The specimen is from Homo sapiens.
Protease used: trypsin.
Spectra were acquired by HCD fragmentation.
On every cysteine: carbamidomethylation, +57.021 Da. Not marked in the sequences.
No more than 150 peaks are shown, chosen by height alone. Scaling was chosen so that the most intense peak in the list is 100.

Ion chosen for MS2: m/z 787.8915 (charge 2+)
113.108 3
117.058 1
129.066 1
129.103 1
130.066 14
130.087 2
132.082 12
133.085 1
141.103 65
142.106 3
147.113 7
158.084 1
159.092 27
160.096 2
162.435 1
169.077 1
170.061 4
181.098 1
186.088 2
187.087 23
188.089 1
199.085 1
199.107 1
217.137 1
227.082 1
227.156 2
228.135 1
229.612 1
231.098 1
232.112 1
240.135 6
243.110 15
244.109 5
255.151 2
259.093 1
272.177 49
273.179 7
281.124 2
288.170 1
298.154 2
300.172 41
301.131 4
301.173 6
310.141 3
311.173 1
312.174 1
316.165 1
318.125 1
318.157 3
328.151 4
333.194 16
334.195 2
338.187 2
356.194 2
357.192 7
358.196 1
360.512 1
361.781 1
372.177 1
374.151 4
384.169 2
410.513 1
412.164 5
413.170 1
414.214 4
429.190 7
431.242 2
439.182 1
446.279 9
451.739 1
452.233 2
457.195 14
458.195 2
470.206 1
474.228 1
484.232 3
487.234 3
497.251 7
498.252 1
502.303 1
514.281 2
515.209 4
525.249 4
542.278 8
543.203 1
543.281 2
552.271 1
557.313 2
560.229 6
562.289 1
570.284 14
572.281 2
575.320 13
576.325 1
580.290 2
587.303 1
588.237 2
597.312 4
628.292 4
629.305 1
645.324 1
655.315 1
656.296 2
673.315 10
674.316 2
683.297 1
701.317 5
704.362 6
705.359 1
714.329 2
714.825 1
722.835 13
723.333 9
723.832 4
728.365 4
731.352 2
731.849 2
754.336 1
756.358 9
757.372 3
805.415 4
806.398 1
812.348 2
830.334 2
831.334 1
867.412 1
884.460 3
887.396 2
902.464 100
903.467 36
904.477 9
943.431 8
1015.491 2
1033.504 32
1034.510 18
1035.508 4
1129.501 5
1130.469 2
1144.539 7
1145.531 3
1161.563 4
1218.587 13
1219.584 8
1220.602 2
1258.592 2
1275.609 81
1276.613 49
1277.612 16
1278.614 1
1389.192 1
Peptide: LWGGQMPTEELWK
Confidence in the match: very strong, 99%
Molecular formula: C73H107N17O20S
Calculated monoisotopic mass: 1573.7599 Da
Error: +5.4 ppm
Intensity explained: 73%
Cleavages seen: 12 of 12
Organism: Homo sapiens
Measured neutral mass: 1573.768 Da
Marked peaks: y7 at 902.464; y11 at 1275.609; a2 at 272.177; y11+i at 1276.613; b2 at 300.172; y7+i at 903.467; y8 at 1033.504; W immonium at 159.092; y8+i at 1034.510; y2 at 333.194; y11+2i at 1277.612; int GGQ at 243.110; int PTEE at 457.195; y12-NH3^2 at 722.835; y10 at 1218.587; y4 at 575.320; b6 at 673.315; y12-NH3^2+i at 723.333; y7+2i at 904.477; int PTEELW at 756.358; y3 at 446.279; b5 at 542.278; y10+i at 1219.584; b3 at 357.192; y1 at 147.113; int WGGQ at 429.190; a2+i at 273.179; y9-NH3 at 1144.539; y5 at 704.362; b2+i at 301.173; b10 at 1129.501; int WG at 244.109; y12-NH3^2+2i at 723.832; int GGQM at 374.151; y9 at 1161.563; int WGG at 301.131; y8+2i at 1035.508; int PTE at 328.151; b4 at 414.214; b5-NH3 at 525.249; y6 at 805.415; y7-H2O at 884.460; int PTE-H2O at 310.141; y1-NH3 at 130.087; y12^2 at 731.352; a5 at 514.281; y9-H2O^2 at 572.281; b5+i at 543.281; int GQ at 186.088; y12^2+i at 731.849; y11-NH3 at 1258.592; y4-H2O at 557.313; y8-H2O at 1015.491; int PTEE+i at 458.195; W immonium+i at 160.096; b6+i at 674.316; b6-NH3 at 656.296; y2+i at 334.195; y11+3i at 1278.614; int EEL at 372.177; y11-H2O^2 at 629.305; a6 at 645.324; int PT at 199.107; int EE at 259.093; y2-NH3 at 316.165; y7^2 at 451.739; y4+i at 576.325; y5+i at 705.359; b3+i at 358.196; y1-H2O at 129.103; int PT-H2O at 181.098; int TE at 231.098